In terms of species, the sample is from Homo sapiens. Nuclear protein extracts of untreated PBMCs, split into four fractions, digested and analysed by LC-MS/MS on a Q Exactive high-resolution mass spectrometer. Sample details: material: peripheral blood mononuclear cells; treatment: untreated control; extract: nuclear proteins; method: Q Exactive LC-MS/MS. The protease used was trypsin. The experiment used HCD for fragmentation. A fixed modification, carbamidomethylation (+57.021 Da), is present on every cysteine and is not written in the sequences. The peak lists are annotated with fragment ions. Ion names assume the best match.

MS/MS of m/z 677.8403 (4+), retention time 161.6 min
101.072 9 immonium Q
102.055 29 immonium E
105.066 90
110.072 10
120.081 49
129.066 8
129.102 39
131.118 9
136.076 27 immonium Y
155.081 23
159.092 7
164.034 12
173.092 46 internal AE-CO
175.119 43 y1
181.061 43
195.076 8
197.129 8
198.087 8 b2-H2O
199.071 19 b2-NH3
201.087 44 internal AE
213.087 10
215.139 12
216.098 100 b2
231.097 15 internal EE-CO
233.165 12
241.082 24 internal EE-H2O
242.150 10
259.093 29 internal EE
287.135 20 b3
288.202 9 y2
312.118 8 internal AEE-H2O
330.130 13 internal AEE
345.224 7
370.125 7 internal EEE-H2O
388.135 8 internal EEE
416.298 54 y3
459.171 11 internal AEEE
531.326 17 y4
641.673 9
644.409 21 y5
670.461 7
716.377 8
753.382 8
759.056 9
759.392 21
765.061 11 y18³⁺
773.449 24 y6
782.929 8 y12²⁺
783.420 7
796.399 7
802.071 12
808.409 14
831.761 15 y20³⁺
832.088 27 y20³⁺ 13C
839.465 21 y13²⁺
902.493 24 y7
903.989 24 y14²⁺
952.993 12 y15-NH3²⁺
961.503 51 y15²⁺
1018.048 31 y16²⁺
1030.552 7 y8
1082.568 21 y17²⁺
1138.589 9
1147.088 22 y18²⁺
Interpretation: SQAEEEIDEIRKSYQEELDKLR
Assignment confidence: confident
Mods: none
Molecular formula: C114H186N32O44
Calculated monoisotopic mass: 2707.3301 Da
Share of listed intensity explained: 65%
Protein match: FK506-binding protein 15 (FKBP15, Q5T1M5)
Organism: Homo sapiens
Measured neutral mass: 2707.332 Da
Order taken from the database: S1-Q2, R11-Y14